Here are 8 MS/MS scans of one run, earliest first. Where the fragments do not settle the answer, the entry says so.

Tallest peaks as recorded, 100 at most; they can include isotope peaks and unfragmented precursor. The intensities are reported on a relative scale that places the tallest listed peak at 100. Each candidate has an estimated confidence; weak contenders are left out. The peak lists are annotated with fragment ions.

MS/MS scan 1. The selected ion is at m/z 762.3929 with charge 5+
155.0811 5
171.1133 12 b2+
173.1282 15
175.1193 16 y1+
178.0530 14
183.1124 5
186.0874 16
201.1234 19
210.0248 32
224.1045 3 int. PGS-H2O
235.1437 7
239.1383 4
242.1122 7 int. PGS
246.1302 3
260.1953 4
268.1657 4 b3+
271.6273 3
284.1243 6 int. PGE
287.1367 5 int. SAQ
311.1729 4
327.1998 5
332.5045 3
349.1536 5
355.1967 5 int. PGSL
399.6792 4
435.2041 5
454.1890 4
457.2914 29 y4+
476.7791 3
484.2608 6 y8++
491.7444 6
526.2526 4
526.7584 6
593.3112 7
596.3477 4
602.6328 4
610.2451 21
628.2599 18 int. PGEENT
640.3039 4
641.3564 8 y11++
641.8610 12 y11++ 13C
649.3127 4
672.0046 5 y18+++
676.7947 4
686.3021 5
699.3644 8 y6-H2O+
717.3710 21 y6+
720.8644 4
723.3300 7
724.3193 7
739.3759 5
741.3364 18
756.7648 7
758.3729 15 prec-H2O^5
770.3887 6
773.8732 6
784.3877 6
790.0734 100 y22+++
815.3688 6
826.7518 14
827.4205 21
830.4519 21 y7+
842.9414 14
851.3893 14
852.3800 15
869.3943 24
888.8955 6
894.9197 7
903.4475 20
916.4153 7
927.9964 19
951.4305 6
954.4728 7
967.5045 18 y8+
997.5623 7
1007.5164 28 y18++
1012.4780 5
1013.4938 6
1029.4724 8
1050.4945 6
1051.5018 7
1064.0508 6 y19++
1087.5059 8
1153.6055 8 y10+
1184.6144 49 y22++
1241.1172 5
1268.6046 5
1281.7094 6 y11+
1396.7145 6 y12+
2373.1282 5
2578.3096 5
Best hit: AVPGEENTLQLSAQPGSLC(cam)GLSTVDKSVHIMEPGKR isolated at M+2 (confidence 0.85)
PTMs: carbamidomethylation on C19

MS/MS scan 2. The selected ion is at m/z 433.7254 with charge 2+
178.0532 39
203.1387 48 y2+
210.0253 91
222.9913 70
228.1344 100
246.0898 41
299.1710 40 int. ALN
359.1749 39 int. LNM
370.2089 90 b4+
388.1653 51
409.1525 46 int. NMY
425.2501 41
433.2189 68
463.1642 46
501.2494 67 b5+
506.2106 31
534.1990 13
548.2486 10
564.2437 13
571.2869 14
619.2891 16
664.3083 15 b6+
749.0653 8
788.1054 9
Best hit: AALNMYIA (confidence 0.55)

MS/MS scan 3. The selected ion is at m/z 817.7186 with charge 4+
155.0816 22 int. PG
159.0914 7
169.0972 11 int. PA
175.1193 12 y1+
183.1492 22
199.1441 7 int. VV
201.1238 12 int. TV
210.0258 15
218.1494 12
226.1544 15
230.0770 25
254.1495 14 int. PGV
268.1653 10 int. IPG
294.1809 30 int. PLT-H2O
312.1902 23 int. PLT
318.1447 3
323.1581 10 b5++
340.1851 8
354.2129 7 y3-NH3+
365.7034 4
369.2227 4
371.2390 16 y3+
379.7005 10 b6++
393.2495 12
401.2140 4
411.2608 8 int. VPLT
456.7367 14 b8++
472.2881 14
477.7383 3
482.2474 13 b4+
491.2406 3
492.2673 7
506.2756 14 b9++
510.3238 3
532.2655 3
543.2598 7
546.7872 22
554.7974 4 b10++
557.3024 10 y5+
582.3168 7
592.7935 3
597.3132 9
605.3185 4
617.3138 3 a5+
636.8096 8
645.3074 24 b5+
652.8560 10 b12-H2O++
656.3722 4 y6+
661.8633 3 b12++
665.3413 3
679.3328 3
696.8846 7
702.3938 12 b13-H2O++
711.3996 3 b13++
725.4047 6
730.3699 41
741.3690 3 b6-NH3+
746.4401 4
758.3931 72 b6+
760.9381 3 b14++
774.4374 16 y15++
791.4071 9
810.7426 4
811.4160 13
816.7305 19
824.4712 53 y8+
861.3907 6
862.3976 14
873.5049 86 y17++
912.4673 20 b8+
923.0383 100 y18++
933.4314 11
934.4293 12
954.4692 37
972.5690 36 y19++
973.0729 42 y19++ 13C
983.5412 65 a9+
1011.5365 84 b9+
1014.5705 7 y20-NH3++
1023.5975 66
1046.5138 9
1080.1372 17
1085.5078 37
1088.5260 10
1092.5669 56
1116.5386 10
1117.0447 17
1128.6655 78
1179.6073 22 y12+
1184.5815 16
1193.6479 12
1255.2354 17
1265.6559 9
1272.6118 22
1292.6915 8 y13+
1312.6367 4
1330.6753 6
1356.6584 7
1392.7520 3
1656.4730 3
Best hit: TRSHYIPGVPLTVVVVVRLPNGSPAVGEPVR isolated at M+2 (confidence 0.99)
PTMs: none

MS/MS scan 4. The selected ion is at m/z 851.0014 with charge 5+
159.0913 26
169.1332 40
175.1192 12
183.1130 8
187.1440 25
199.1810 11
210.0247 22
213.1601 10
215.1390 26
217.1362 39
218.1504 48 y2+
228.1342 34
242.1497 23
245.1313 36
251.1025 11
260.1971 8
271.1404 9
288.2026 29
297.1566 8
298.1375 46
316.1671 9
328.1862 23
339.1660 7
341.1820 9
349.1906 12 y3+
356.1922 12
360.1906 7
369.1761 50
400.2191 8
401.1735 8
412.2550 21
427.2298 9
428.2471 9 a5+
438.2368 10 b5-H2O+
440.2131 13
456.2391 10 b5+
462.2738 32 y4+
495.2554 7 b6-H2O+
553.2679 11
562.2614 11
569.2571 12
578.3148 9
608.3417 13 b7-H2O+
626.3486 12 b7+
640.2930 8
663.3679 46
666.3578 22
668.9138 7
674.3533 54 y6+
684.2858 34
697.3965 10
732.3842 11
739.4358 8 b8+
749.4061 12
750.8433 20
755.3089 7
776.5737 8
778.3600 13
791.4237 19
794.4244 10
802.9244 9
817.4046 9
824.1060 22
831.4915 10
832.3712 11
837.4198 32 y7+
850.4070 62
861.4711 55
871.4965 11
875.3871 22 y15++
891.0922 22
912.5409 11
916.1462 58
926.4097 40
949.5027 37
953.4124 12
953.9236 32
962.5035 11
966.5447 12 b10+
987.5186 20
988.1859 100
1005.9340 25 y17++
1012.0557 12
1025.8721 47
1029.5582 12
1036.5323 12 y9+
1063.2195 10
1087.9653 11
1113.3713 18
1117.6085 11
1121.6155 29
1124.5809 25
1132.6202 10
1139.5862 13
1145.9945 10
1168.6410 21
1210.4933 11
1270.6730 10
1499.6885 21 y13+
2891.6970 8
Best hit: GLIGDGLIQVQVQAPAEAAEDYC(cam)TSYTDC(cam)SAKYPDLMAK isolated at M+2 (confidence 0.75); or GLIGDGLIQVQ(deam)VQAPAEAAEDYC(cam)TSYTDC(cam)SAKYPDLMAK isolated at M+1 (confidence 0.05); or GLIGDGLIQVQVQ(deam)APAEAAEDYC(cam)TSYTDC(cam)SAKYPDLMAK isolated at M+1 (confidence 0.05)

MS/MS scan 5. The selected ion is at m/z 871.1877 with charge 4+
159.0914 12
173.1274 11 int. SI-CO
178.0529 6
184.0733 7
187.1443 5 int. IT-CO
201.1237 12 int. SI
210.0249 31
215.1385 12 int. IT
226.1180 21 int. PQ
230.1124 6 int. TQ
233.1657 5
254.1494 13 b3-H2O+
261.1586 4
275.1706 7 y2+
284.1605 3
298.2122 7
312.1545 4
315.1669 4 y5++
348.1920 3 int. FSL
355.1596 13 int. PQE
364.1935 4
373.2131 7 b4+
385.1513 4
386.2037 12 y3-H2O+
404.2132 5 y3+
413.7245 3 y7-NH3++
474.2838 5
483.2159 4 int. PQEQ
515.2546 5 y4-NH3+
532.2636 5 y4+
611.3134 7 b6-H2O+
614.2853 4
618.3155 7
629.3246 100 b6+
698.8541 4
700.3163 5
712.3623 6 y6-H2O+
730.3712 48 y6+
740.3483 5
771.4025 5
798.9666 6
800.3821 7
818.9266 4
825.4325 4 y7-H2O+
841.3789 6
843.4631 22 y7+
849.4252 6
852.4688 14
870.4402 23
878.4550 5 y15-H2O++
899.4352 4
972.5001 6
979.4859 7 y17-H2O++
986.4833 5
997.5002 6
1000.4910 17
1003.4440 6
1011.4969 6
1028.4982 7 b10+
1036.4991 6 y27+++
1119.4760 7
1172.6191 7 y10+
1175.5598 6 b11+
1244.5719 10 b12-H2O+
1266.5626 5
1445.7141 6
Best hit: ASITQQLDNGFSLETTLDNKMDTLLTPQEQK isolated at M+2 (confidence 0.85)
PTMs: none

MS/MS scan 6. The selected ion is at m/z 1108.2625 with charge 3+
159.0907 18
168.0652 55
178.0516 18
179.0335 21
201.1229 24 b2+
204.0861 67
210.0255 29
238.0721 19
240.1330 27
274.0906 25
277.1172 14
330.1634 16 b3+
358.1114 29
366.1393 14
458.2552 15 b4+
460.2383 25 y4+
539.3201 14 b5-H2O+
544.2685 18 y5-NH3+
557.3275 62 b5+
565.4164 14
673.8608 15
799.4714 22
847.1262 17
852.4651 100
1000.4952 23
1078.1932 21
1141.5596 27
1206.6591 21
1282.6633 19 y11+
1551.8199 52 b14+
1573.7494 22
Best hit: SLEKVVLVSFQTGYIFVQTDKTIYTPESK isolated at M+2 (confidence 0.90)
PTMs: none

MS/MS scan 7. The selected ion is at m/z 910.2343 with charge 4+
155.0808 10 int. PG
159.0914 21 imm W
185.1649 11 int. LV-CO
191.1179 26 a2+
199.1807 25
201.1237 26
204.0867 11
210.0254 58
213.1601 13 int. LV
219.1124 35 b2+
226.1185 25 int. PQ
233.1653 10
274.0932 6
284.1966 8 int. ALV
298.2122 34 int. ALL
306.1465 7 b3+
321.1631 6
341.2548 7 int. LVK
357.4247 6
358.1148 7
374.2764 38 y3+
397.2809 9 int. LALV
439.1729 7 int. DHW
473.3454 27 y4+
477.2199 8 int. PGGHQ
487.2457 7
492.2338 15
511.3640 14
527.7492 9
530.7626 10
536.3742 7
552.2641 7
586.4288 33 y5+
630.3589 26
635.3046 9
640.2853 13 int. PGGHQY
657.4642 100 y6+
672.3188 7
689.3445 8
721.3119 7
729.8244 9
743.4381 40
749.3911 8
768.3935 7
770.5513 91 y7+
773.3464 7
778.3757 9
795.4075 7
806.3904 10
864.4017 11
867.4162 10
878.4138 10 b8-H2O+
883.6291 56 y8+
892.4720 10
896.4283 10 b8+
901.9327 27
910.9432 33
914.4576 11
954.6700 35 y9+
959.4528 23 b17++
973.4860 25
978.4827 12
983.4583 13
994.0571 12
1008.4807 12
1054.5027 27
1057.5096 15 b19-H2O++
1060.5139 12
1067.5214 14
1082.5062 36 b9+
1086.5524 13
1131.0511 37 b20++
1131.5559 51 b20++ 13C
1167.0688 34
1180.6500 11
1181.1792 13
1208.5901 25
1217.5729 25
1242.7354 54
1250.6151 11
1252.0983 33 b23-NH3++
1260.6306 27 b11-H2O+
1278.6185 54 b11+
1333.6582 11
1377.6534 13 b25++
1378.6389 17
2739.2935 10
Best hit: FASPQLDHWPVPGGHQYTLEATSYALLALVKVK isolated at M+1 (confidence 0.80)

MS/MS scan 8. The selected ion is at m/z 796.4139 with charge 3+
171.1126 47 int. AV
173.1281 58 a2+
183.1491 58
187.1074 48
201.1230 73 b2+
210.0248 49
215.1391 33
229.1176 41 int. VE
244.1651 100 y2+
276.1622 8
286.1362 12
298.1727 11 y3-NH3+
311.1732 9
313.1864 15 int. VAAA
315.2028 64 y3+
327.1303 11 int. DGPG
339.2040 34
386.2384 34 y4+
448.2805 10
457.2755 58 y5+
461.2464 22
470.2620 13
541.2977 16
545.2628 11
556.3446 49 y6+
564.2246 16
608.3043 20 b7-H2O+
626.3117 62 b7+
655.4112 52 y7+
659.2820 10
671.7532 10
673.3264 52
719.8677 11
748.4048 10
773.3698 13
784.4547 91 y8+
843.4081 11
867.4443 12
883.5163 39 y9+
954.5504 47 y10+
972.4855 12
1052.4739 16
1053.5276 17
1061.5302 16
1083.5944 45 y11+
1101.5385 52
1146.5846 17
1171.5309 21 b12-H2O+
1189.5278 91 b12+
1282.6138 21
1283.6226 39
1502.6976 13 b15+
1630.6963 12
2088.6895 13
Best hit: LSDGPGVFSEAEIEAVEVVAAAPK isolated at M+2 (confidence 0.99)
PTMs: none

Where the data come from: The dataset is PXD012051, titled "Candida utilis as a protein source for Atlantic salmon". Sample from Salmo salar. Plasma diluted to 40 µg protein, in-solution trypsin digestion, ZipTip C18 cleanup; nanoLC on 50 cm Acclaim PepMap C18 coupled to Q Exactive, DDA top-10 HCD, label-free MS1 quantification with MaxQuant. Experimental condition: material: blood plasma. The protease used was trypsin. Analysis was carried out on Q Exactive.